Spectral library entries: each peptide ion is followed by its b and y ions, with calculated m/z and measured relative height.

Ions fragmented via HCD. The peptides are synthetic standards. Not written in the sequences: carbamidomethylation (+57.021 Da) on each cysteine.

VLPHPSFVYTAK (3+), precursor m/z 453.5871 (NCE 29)
147.113 4 y1
213.160 17 b2
218.150 3 y2
224.139 1 b4(2+)
241.634 1 y4(2+)
319.198 5 y3
447.271 1 b4
456.745 8 y8(2+)
482.261 8 y4
525.274 23 y9(2+)
573.801 28 y10(2+)
581.329 3 y5
630.343 5 y11(2+)
631.356 1 b6
728.398 2 y6
778.425 2 b7
815.430 5 y7
877.493 1 b8
912.483 100 y8
1049.542 1 y9

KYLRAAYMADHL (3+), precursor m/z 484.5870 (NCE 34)
132.102 18 y1
269.161 73 y2
281.179 1 b4(2+)
292.166 3 b2
293.636 1 y5(2+)
316.698 2 b5(2+)
352.216 4 b6(2+)
375.168 2 y6(2+)
384.188 17 y3
433.748 8 b7(2+)
455.225 18 y4
499.268 8 b8(2+)
524.256 12 y9(2+)
534.787 6 b9(2+)
561.351 1 b4
580.798 40 y10(2+)
586.265 13 y5
592.300 23 b10(2+)
660.830 4 b11(2+)
662.329 100 y11(2+)
703.425 6 b6
866.488 6 b7
891.403 3 y8
997.529 2 b8
1183.593 4 b10

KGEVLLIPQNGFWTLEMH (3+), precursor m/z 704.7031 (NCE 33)
156.077 97 y1
186.124 2 b2
287.117 35 y2
315.166 6 b3
408.689 2 y6(2+)
414.235 12 b4
416.160 19 y3
527.319 27 b5
529.244 18 y4
575.335 8 b11(2+)
630.292 31 y5
640.403 67 b6
680.311 20 y11(2+)
736.853 1 y12(2+)
741.909 2 b13(2+)
753.487 100 b7
816.371 28 y6
850.540 2 b8
963.439 5 y7
978.598 6 b9
1020.461 7 y8
1134.504 8 y9
1149.663 5 b11
1296.731 2 b12
1359.615 2 y11

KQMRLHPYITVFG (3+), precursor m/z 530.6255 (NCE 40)
223.108 77 y2
257.161 3 b2
397.726 37 b6(2+)
446.253 40 b7(2+)
527.784 89 b8(2+)
544.302 7 b4
584.326 21 b9(2+)
634.850 8 b10(2+)
657.386 5 b5
794.445 100 b6

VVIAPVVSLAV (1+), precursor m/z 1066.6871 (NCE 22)
189.123 1 y2
199.144 2 b2
302.207 1 y3
312.228 9 b3
383.265 31 b4
389.239 1 y4
480.318 22 b5
488.308 5 y5
579.386 60 b6
678.455 90 b7
684.429 100 y7
755.466 35 y8
765.487 56 b8
868.550 8 y9
878.571 69 b9
949.608 89 b10
967.619 1 y10

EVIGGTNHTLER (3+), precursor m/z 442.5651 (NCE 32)
175.119 28 y1
229.118 9 b2
304.162 7 y2
328.180 13 y5(2+)
385.201 8 y6(2+)
417.246 11 y3
435.725 6 y7(2+)
455.225 5 b9(2+)
464.236 21 y8(2+)
492.746 100 y9(2+)
518.293 31 y4
549.289 23 y10(2+)
655.352 24 y5
769.395 9 y6
927.464 2 y8
984.486 10 y9

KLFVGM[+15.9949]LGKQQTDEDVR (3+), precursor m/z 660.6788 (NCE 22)
175.119 6 y1
242.186 10 b2
274.187 71 y2
389.255 4 b3
488.323 11 b4
495.728 10 y8(2+)
518.257 10 y4
559.823 10 b10(2+)
588.286 9 y10(2+)
623.852 14 b11(2+)
633.284 15 y5
644.828 7 y11(2+)
674.376 10 b12(2+)
692.380 4 b6
731.890 9 b13(2+)
734.332 16 y6
746.857 41 y13(2+)
796.391 24 y14(2+)
805.464 4 b7
853.925 100 b15(2+)
869.925 75 y15(2+)
903.459 4 b16(2+)
926.467 61 y16(2+)
990.449 5 y8

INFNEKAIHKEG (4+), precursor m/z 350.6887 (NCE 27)
205.082 4 y2
228.134 5 b2
235.622 14 y4(2+)
292.164 5 y5(2+)
327.682 19 y6(2+)
333.177 46 y3
391.540 25 y10(3+)
391.730 14 y7(2+)
429.554 10 y11(3+)
456.251 24 y8(2+)
470.236 70 y4
513.272 100 y9(2+)
583.320 14 y5
586.807 63 y10(2+)
654.357 30 y6
782.452 10 y7
911.495 6 y8